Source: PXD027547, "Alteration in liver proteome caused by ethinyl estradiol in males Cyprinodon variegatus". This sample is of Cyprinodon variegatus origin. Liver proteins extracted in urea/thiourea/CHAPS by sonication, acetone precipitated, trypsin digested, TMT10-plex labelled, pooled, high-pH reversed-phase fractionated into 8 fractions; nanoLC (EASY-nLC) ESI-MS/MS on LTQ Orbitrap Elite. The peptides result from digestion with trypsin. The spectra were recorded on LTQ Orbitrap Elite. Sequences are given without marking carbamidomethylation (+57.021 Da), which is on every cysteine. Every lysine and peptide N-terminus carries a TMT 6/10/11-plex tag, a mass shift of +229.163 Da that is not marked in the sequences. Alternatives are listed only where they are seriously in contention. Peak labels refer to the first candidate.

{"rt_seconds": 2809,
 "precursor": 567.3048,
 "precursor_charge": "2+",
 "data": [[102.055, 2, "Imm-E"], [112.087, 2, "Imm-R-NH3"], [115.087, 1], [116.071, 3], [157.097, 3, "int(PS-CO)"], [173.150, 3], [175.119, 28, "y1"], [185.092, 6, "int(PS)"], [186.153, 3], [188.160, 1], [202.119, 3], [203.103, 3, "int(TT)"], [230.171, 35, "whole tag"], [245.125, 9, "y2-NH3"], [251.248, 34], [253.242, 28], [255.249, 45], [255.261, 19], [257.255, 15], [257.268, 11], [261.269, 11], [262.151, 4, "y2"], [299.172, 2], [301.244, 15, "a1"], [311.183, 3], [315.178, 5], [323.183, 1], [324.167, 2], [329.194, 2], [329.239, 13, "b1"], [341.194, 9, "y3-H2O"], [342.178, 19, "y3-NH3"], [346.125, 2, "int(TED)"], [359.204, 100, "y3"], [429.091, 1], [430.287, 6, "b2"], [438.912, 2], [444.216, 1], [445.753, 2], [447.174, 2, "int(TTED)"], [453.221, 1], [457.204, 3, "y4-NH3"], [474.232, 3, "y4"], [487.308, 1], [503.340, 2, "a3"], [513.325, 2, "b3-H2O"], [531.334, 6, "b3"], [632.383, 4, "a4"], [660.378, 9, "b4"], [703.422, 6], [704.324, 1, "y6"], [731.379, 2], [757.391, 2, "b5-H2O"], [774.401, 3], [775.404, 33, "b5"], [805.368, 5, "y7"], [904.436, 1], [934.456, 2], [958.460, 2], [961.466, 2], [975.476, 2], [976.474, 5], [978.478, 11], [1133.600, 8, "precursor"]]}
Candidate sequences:
1) VTTEDPSR: firm, 99%
Intensity explained: 59%
Precursor neutral mass: 1132.595 Da
Stretches of unproven order: none